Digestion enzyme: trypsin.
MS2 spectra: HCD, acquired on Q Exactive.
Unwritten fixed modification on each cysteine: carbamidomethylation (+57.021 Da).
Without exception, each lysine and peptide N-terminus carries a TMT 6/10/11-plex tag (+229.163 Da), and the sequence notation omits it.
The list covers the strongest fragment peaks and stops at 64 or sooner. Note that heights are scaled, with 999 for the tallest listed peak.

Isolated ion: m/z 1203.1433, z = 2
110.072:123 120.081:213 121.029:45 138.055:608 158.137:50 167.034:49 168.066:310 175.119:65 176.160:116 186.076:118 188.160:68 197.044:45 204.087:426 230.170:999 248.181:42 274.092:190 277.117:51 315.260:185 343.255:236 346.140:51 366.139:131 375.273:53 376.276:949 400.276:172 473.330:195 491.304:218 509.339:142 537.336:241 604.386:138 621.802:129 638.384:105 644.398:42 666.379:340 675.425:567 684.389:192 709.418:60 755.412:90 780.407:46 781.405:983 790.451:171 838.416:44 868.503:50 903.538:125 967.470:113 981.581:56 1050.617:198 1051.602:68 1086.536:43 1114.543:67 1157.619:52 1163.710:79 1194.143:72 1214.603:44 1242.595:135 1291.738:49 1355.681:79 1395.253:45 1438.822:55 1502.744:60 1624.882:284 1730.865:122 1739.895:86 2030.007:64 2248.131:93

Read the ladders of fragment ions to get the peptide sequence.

From precursor m/z 1203.1433 and charge 2+, the neutral mass comes to 2404.272 Da.

The y ions, taken from the C-terminus, build up from water plus a proton (19.018):
y1 376.276: +357.258 = K(+229.16)
y2 491.304: +115.028 = D
y3 604.386: +113.082 = L/I
y4 675.425: +71.039 = A
y5 790.451: +115.026 = D
y6 903.538: +113.087 = L/I
y(n) 1291.738: +388.200 = a gap, left open
y(n) 1438.822: +147.084 = F
y(n) 1624.882: +186.060 = a gap that may be W, or A + D, or E + G (this step gives no order)
y(n) 1739.895: +115.013 = a gap consistent with D
Step from the last y ion to MH+: 665.38 = a gap, left open

b-ion ladder, read starting at the N-terminus, from a single proton (1.007):
b1 343.255: +342.248 = L/I with the terminal +229.16
b2 400.276: +57.021 = G
b3 537.336: +137.060 = H
b4 666.379: +129.043 = E
b5 781.405: +115.026 = a gap consistent with D
b(n) 967.470: +186.065 = a gap that may be W, or A + D, or E + G (this step gives no order)
b(n) 1114.543: +147.073 = F
b(n) 1242.595: +128.052 = Q
b(n) 1355.681: +113.086 = L/I
b(n) 1502.744: +147.063 = F
b(n) 1730.865: +228.121 = a gap that may be D + L/I, or E + V (this step gives no order)
b(n) 2030.007: +299.142 = a gap, left open
Taking water and the last b ion from MH+ leaves 357.26 = K(+229.16)

These steps get as far as LGHE[gap 115.026][gap 186.065]FQLFLDALDK, leaving the gaps open. Mass does not tell L from I, so L stands for either.

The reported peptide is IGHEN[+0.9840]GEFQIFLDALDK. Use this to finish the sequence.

- N[+0.9840]: calculated 115.027, observed 115.026
- GE: calculated 186.064, observed 186.065
Its calculated mass is 2404.268 Da, and the precursor gives 2404.272.

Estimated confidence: 99%
Explained peaks:
| m/z | ion |
|---|---|
| 110.072 | imm. H |
| 120.081 | imm. F |
| 230.170 | intact tag |
| 277.117 | int EF |
| 315.260 | a1 |
| 343.255 | b1 |
| 376.276 | y1 |
| 400.276 | b2 |
| 491.304 | y2 |
| 509.339 | a3 |
| 537.336 | b3 |
| 604.386 | y3 |
| 621.802 | b9(2+) |
| 638.384 | a4 |
| 666.379 | b4 |
| 675.425 | y4 |
| 781.405 | b5 |
| 790.451 | y5 |
| 903.538 | y6 |
| 967.470 | b7 |
| 1086.536 | a8 |
| 1114.543 | b8 |
| 1194.143 | parent-H2O(2+) |
| 1214.603 | a9 |
| 1242.595 | b9 |
| 1291.738 | y9 |
| 1355.681 | b10 |
| 1438.822 | y10 |
| 1502.744 | b11 |
| 1624.882 | y12 |
| 1730.865 | b13 |
| 1739.895 | y13 |
| 2030.007 | b16 |